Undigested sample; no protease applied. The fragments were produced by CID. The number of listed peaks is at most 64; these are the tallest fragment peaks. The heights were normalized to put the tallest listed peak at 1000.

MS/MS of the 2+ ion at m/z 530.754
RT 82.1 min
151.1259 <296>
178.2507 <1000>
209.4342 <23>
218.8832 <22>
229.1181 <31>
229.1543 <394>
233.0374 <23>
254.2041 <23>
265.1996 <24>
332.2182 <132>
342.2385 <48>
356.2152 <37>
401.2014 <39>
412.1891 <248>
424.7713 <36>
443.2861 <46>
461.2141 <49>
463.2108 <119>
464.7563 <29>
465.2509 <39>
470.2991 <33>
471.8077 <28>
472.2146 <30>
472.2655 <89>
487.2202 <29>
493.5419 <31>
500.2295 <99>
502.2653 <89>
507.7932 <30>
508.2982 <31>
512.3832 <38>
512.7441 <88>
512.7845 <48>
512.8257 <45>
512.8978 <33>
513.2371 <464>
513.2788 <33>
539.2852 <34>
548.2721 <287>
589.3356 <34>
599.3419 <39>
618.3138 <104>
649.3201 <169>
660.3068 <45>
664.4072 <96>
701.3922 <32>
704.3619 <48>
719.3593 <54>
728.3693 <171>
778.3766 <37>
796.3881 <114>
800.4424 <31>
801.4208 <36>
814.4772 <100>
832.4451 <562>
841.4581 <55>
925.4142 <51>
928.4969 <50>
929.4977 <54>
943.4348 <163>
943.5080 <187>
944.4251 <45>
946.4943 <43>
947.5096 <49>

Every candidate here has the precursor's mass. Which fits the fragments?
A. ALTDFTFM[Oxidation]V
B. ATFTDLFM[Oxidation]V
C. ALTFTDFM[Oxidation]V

Final answer: A, ALTDFTFM[Oxidation]V. For the b and y ions, the match counts are 7 for A, 4 for B and 4 for C.

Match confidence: confident
Fragment annotation: 412.19 (y3+), 513.24 (y4+), 660.31 (y5+), 401.20 (b4+), 548.27 (b5+), 649.32 (b6+), 796.39 (b7+), 778.38 (b7-H2O+), 925.41 (b8-H2O+)
Apparently also in the isolation window: FIVEETLPL [z=2] - 229.15 (y2+), 342.24 (y3+), 443.29 (y4+), 618.31 (b5+), 719.36 (b6+), 800.44 (y7+), 832.45 (b7+), 929.50 (b8+)